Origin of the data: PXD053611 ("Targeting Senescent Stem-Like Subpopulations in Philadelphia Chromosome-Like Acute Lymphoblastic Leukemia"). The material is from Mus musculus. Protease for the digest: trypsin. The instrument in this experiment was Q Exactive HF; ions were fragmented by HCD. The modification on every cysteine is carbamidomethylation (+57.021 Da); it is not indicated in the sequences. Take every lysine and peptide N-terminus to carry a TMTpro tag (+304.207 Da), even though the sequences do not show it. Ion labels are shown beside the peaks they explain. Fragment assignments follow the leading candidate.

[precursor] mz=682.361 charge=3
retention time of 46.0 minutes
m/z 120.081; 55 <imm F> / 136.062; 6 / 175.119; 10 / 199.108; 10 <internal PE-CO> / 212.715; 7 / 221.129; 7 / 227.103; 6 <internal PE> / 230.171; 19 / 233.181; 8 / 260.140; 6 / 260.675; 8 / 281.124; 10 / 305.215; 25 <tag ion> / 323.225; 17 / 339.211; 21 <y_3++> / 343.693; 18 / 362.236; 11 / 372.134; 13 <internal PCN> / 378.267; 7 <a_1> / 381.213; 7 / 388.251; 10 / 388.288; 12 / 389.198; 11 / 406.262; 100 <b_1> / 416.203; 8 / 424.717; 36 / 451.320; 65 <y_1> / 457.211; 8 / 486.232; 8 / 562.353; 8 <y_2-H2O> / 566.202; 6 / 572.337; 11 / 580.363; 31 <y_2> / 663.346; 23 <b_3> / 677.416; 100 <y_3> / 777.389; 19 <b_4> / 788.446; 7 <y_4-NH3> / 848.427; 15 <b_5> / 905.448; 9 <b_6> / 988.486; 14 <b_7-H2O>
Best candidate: TPCNAGTFSQPEK (high, 99%)
Chemical formula: C76[13C]14H143N19[15N]4O28S
Protein's organism: Mus musculus
Precursor neutral mass: 2044.061 Da
Order taken from the database: P2-C3, T7-Q10